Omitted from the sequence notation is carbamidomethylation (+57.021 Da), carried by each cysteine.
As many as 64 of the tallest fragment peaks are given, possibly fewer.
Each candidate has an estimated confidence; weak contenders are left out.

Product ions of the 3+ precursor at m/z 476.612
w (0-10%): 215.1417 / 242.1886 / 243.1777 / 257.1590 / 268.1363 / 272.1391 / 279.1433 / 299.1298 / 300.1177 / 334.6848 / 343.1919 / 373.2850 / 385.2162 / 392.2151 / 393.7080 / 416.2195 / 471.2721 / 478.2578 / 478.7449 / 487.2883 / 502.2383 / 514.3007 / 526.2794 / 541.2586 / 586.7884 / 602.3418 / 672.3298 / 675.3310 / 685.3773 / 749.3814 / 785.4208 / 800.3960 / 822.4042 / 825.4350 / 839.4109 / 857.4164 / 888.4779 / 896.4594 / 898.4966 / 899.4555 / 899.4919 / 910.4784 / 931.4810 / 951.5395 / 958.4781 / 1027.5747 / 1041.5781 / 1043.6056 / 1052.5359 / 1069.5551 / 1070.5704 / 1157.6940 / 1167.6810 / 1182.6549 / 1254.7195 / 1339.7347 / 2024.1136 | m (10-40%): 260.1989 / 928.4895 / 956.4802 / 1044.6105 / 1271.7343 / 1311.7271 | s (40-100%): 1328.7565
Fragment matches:
260.20  y2
373.29  y3
487.29  y8(2+)
1044.61  y9
1157.69  y10
1271.73  y11
1328.76  y12
956.48  b9
478.74  b9(2+)
242.19  y2-H2O
1027.57  y9-NH3
1254.72  y11-NH3
1311.73  y12-NH3
928.49  a9
ID: VGNIAREESVILK - confident, 99%
PTMs: none
Calculated mass: 1426.8144 Da
Intensity explained: 63%
Backbone bonds with an ion: 8 of 12
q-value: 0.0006
Protein: Large ribosomal subunit protein mL67 (MHR1, Q06630)
Residues: 196-208
Organism: Saccharomyces cerevisiae
Observed mass: 1426.814 Da
Order taken from the database: R6-S9, L12-K13

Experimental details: Source species: Saccharomyces cerevisiae. Sample conditions: material: mitochondria. The digestion used trypsin. Source instrument: impact II. The software merged each recognised isotope cluster into one peak at charge 1.